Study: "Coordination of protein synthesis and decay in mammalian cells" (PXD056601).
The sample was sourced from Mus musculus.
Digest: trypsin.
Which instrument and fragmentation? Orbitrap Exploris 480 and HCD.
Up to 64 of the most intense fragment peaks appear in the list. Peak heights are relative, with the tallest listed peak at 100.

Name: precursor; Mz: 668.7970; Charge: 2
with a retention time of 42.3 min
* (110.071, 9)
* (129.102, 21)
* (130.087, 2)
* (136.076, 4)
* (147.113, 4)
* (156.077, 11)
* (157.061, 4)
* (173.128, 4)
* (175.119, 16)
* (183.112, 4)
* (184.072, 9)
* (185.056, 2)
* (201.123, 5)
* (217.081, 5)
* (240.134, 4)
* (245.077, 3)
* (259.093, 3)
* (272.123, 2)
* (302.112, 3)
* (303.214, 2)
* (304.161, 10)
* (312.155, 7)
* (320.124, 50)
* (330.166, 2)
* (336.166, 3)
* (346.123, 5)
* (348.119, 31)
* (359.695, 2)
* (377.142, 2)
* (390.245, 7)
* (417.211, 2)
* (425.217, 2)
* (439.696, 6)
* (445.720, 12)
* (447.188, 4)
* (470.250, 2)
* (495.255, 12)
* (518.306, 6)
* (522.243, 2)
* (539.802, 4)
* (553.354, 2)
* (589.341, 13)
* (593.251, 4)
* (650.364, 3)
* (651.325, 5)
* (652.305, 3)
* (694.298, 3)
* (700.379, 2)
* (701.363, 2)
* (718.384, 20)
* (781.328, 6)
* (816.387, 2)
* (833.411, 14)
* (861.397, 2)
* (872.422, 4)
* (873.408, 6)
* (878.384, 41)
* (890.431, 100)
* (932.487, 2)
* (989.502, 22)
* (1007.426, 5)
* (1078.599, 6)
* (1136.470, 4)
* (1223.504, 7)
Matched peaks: 173.128 (a2) | 175.119 (y1) | 183.112 (b2-H2O) | 201.123 (b2) | 304.161 (y2) | 312.155 (b3-H2O) | 330.166 (b3) | 346.123 (internal-SEE) | 439.696 (y8++) | 593.251 (y5) | 694.298 (y6) | 781.328 (y7) | 878.384 (y8) | 1007.426 (y9) | 1136.470 (y10) | 1223.504 (y11)
Suggested sequence: ISEEPSTSSDER - 0.99
Elemental formula: C52H85N15O26; Intensity explained: 23%; Bond coverage: 9 of 11; Species: Mus musculus; Measured neutral mass: 1335.579 Da; Order not fixed by the main ion series: S8-D10